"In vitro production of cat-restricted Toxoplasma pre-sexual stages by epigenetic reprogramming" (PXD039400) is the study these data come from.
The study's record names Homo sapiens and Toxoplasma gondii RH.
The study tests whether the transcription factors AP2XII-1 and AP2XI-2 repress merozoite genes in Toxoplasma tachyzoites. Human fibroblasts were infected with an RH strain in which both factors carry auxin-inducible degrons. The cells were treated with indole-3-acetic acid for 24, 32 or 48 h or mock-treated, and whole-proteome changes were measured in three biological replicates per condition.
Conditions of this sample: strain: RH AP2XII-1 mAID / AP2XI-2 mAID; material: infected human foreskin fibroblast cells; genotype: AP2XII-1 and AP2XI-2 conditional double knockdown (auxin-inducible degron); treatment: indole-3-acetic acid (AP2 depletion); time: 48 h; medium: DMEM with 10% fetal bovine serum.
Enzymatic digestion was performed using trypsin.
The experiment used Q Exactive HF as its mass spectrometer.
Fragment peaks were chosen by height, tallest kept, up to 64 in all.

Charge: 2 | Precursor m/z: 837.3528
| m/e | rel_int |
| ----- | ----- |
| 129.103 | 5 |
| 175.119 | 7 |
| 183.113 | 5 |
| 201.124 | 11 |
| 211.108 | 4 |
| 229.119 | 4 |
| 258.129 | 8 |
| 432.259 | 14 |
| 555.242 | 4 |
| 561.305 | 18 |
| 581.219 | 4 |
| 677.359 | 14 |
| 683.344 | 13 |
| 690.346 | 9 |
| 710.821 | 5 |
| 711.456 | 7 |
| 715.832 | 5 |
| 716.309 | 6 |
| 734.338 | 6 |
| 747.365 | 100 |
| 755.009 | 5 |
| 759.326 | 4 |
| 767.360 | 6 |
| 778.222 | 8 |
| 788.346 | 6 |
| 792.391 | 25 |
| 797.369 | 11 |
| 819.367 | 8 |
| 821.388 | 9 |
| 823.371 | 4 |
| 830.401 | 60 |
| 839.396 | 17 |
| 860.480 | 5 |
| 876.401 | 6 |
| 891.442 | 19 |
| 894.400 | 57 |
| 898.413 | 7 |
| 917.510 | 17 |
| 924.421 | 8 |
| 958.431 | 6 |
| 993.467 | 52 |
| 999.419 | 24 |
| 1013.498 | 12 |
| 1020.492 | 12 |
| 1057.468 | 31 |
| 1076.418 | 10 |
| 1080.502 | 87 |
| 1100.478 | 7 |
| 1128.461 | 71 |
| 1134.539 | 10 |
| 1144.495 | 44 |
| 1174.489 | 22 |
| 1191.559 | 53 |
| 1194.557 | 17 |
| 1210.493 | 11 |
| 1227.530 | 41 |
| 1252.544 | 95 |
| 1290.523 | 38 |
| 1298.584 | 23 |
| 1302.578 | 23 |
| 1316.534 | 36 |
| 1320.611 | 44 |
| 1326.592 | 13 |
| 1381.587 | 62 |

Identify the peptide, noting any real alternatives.
EVEGDSYM[Oxidation]GEESGIR
ID confidence: confident, 99%

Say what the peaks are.
175.12 = y1; 201.12 = a2; 211.11 = b2-H2O; 229.12 = b2; 432.26 = y4; 561.31 = y5; 690.35 = y6; 747.37 = y7; 830.40 = y8-CH4SO; 876.40 = y8-H2O; 894.40 = y8; 993.47 = y9-CH4SO; 1057.47 = y9; 1080.50 = y10-CH4SO; 1144.50 = y10; 1252.54 = y12-CH4SO; 1316.53 = y12; 1381.59 = y13-CH4SO
Likely co-fragmented peptide: RQYYGESDEVVAEK (2+, m/z 836.90): 999.42 = b8; 1128.46 = b9; 1227.53 = b10; 1326.59 = b11